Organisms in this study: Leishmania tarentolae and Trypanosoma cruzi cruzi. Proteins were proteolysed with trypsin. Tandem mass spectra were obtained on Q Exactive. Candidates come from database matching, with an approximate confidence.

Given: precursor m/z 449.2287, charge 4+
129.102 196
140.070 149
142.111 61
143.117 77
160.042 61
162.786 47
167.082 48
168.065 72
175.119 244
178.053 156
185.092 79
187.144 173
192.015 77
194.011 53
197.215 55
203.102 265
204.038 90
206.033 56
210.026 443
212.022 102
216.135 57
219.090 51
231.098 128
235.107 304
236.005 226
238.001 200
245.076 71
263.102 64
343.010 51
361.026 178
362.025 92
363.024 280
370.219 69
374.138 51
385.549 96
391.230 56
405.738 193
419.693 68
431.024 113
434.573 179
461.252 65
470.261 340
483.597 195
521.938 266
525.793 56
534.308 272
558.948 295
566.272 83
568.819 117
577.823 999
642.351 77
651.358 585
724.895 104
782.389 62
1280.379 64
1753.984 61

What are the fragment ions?
175.119: y1, 370.219: y6++, 405.738: y7++, 470.261: y8++, 534.308: y9++, 577.823: y10++, 385.549: y10+++, 651.358: y11++, 434.573: y11+++, 724.895: y12++, 483.597: y12+++, 521.938: y13+++, 231.098: b2, 461.252: y8-H2O++, 525.793: y9-NH3++, 568.819: y10-H2O++, 642.351: y11-H2O++, 203.102: a2, 216.135: SK internal, 235.107: FS internal, 245.076: ED internal, 263.102: DF internal

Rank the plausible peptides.
TEDFFSKEAISHARR
Assignment confidence: very high, 99%
Alternative assignments: none

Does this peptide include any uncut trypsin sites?
The peptide has 2, after K7 and R14.